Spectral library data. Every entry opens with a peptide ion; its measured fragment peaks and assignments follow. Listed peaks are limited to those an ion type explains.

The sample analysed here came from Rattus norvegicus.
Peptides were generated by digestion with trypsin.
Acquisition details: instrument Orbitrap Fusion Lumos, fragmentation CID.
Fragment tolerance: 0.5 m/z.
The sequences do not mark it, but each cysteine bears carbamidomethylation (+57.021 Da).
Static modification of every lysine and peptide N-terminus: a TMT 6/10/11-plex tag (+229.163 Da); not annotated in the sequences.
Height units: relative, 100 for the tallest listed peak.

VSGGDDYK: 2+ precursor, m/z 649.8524
301.25 : 10% = a1
329.20 : 17% = b1
376.27 : 12% = y1
416.27 : 6% = b2
473.26 : 3% = b3
530.41 : 3% = b4
539.29 : 100% = y2
636.32 : 4% = y3-H2O
640.87 : 38% = parent-H2O 2+
645.36 : 22% = b5
654.40 : 4% = y3
760.34 : 81% = b6
761.32 : 2% = b6 M+1
826.34 : 3% = y5
883.43 : 9% = y6
923.39 : 7% = b7
952.39 : 2% = y7-H2O
970.43 : 43% = y7
971.33 : 4% = y7 M+1
Reliability: 0.99

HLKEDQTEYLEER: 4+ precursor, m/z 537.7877
304.19 : 12% = y2
355.45 : 9% = y5 2+
367.12 : 3% = b1
403.96 : 20% = b6 3+
433.18 : 22% = y3
434.00 : 3% = y3 M+1
437.64 : 25% = b7 3+
470.31 : 5% = y7 2+
480.71 : 100% = b8 3+
541.34 : 4% = b5 2+
546.24 : 17% = y4
547.24 : 4% = y4 M+1
572.69 : 10% = b10 3+
605.50 : 19% = b6 2+
615.84 : 15% = b11 3+
656.04 : 9% = b7 2+
709.31 : 42% = y5
710.26 : 10% = y5 M+1
720.30 : 34% = b8 2+
802.07 : 16% = b9 2+
838.35 : 11% = y6
839.36 : 3% = y6 M+1
939.51 : 4% = y7
Reliability: 0.99

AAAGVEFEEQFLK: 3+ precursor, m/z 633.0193
376.27 : 82% = y1
377.25 : 14% = y1 M+1
489.33 : 75% = y2
490.33 : 18% = y2 M+1
502.95 : 27% = b8 2+ or y6-H2O 2+
567.50 : 40% = b9 2+
704.83 : 100% = b11 2+
728.44 : 19% = b6
729.44 : 6% = b6 M+1
761.64 : 90% = b12 2+
764.50 : 8% = y4
875.51 : 12% = b7
1004.52 : 14% = b8
Reliability: 0.99

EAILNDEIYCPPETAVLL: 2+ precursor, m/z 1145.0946
656.43 : 2% = b4
770.53 : 2% = b5
821.54 : 3% = y8-H2O
822.51 : 2% = y8-H2O M+1
839.53 : 90% = y8
840.52 : 56% = y8 M+1
868.52 : 4% = b6-NH3
869.47 : 2% = b6-NH3 M+1
885.50 : 1% = b6
999.56 : 45% = y9
1000.58 : 35% = y9 M+1
1014.66 : 13% = b7
1015.58 : 3% = b7 M+1
1127.69 : 23% = b8
1128.70 : 18% = b8 M+1
1162.68 : 8% = y10
1275.71 : 3% = y11
1290.74 : 56% = b9
1450.84 : 100% = b10
Reliability: 0.99